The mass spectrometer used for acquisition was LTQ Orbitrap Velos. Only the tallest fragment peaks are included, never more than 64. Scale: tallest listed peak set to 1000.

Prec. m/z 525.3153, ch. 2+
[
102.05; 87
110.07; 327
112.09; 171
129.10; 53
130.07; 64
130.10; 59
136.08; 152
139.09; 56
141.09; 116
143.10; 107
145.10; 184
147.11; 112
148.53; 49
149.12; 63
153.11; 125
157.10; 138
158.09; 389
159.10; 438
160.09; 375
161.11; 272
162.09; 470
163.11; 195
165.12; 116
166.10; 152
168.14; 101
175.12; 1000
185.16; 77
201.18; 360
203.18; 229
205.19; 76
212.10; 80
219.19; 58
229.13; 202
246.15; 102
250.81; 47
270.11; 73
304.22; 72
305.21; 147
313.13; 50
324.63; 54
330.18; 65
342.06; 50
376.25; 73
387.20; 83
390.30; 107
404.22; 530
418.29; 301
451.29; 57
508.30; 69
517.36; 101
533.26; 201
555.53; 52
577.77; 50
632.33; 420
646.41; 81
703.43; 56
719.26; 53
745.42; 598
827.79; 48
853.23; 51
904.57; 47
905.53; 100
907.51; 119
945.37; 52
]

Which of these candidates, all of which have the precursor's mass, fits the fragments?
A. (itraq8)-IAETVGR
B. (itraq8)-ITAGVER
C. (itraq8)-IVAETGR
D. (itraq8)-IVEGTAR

(itraq8)-IVEGTAR, candidate D.

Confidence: high
Identified fragments:
175.12: y1
246.15: y2
404.22: y4
533.26: y5
632.33: y6
418.29: b1
517.36: b2
646.41: b3
703.43: b4
158.09: y1-NH3
229.13: y2-NH3
330.18: y3-NH3
387.20: y4-NH3
390.30: a1
102.05: E immonium
112.09: R-NH3 immonium
305.21: whole tag